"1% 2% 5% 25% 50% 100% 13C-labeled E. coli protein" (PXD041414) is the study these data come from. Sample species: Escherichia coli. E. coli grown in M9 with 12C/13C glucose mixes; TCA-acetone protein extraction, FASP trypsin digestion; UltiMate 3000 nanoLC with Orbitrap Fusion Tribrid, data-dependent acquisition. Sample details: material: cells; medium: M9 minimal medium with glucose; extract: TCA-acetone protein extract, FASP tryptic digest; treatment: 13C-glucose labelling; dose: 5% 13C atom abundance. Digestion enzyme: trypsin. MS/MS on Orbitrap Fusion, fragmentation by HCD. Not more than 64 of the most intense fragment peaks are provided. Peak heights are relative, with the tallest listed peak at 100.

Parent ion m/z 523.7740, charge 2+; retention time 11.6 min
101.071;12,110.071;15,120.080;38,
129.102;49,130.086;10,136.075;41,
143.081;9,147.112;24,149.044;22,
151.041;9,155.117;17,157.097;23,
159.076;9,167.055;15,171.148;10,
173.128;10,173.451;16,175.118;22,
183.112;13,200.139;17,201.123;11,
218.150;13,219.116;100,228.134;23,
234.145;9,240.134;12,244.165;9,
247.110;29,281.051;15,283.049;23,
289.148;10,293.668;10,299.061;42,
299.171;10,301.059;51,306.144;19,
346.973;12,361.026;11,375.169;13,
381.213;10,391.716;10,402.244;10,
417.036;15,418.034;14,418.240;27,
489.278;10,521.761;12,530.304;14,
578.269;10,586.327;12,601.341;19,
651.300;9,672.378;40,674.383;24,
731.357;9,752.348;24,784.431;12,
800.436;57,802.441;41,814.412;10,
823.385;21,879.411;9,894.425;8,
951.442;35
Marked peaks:
175.118,y1
402.244,y3
530.304,y4
601.341,y5
672.378,y6
800.436,y7
247.110,b2
375.169,b3
183.112,b2-CH4SO
219.116,a2
299.171,internal VQA
101.071,immonium Q
Rank 1: M[Oxidation]VQAAQNLR (0.99)
Modified residues: oxidation on M1 | Calculated monoisotopic mass: 1045.5339 Da | Matched intensity: 27% | Organism: Escherichia coli